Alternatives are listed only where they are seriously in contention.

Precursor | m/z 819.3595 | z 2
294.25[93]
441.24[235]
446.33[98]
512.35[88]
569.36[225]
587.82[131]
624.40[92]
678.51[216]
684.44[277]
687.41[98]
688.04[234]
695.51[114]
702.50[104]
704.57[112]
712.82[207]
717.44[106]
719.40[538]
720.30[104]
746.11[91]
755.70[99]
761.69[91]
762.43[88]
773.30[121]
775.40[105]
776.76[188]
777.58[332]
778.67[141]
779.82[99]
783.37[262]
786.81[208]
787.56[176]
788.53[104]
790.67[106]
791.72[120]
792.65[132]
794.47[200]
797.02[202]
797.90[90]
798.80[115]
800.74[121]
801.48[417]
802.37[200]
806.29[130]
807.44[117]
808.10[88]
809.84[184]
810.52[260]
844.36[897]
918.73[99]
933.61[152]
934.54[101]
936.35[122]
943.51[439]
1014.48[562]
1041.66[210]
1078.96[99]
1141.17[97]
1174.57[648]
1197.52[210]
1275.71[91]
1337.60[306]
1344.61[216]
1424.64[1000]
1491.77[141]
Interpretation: (cam)-GVSYC(cam)AVC(cam)DGAFFK 0.60; alternatively something else 0.40
Measured neutral mass: 1636.704 Da
Peak labels: 294.25 y2, 441.24 y3, 446.33 b4-H2O, 512.35 y4, 569.36 y5, 587.82 y10++, 624.40 b5, 684.44 y6, 712.82 y12++, 762.43 y13++, 794.47 b7, 810.52 parent-H2O++, 844.36 y7, 936.35 b8-H2O, 943.51 y8, 1014.48 y9, 1174.57 y10, 1197.52 b11, 1337.60 y11, 1344.61 b12, 1424.64 y12, 1491.77 b13

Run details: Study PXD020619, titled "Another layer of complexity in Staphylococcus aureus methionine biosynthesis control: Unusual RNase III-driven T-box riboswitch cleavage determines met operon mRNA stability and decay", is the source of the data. The sample was prepared from Staphylococcus aureus subsp. aureus str. Newman. Sample conditions: strain: Newman; material: cells; medium: chemically defined medium without methionine; treatment: methionine addition after methionine deprivation; dose: 10 mM methionine; time: 60 min after methionine addition; method: Orbitrap Elite, label-free. Peptides were generated by digestion with trypsin. MS2 fragmentation method: CID. Fragments were measured at unit resolution, so match them within 0.5 m/z.